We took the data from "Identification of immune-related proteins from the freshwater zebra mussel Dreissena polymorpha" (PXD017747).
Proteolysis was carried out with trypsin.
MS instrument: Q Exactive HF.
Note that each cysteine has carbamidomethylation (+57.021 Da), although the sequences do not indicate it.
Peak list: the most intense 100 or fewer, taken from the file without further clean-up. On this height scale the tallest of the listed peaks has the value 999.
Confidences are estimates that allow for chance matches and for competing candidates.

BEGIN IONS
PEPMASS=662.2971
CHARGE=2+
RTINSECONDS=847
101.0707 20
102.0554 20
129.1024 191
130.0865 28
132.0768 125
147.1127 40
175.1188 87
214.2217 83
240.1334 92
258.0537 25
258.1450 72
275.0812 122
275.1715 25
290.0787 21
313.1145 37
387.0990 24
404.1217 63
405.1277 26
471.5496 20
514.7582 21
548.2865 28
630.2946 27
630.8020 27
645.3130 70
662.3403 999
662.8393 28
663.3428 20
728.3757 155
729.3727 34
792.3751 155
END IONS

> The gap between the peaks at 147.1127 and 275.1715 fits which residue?
The gap equals 128.0588 and corresponds to glutamine (Q), which has a residue mass of 128.0586.

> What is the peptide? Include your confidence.
NCEKPM[Oxidation]CLQK - 99%

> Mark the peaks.
  101.0707 imm Q
  102.0554 imm E
  129.1024 y1-H2O+
  130.0865 y1-NH3+
  147.1127 y1+
  258.0537 b2-NH3+
  258.1450 y2-NH3+
  275.0812 b2+
  275.1715 y2+
  387.0990 b3-NH3+
  404.1217 b3+
  405.1277 internal PM[Oxidation]C
  548.2865 y4+
  630.2946 prec-CH4SO++
  630.8020 prec-CH4SO++ isotope
  728.3757 y6-CH4SO+
  729.3727 y6-CH4SO+ isotope
  792.3751 y6+

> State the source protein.
Uncharacterized protein (DPMN_152533, A0A9D4FJQ2), residues 378 to 387 (other genes whose proteins hold it: 1).